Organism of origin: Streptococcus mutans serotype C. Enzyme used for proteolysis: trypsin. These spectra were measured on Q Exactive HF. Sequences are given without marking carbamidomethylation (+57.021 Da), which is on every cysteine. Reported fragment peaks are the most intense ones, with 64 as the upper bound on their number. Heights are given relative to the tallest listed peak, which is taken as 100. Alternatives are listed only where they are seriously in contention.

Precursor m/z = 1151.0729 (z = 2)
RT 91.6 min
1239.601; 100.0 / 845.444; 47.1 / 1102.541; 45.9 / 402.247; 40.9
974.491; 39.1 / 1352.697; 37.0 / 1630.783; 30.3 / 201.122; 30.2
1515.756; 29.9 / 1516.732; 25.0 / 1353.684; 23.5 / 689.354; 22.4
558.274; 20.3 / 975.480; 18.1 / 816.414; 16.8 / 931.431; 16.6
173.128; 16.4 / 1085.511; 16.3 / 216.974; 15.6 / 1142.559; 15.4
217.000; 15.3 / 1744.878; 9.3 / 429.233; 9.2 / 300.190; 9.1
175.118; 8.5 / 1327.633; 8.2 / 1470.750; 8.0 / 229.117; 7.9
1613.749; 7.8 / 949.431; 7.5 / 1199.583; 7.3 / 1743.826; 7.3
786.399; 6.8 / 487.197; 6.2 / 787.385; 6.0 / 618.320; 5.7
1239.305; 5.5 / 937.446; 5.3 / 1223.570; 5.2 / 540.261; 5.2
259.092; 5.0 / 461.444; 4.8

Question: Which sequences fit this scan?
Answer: SLVEELDYLHQEGVATDNLR
Posterior probability: 0.99

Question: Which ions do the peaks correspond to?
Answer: 173.128 a(2) | 175.118 y(1) | 201.122 b(2) | 229.117 VE internal | 259.092 EE internal | 300.190 b(3) | 402.247 y(3) | 429.233 b(4) | 540.261 b(5)-H2O | 558.274 b(5) | 618.320 y(5) | 689.354 y(6) | 786.399 b(7) | 845.444 y(8) | 931.431 b(8)-H2O | 974.491 y(9) | 1085.511 y(10)-NH3 | 1102.541 y(10) | 1142.559 p-NH3++ | 1199.583 b(10) | 1239.601 y(11) | 1327.633 b(11) | 1352.697 y(12) | 1515.756 y(13) | 1613.749 y(14)-NH3 | 1630.783 y(14)

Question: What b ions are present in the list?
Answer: b2, b3, b4, b5, b7, b10 and b11.

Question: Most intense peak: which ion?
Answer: At m/z 1239.601: y(11), corresponding to the last 11 residues (HQEGVATDNLR), charge 1+.

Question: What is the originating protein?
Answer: Adenylosuccinate synthetase (purA, Q8DW14), residues 78 to 97.

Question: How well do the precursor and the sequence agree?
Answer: Calculation gives m/z 1151.0715, hence an error of +1.2 ppm.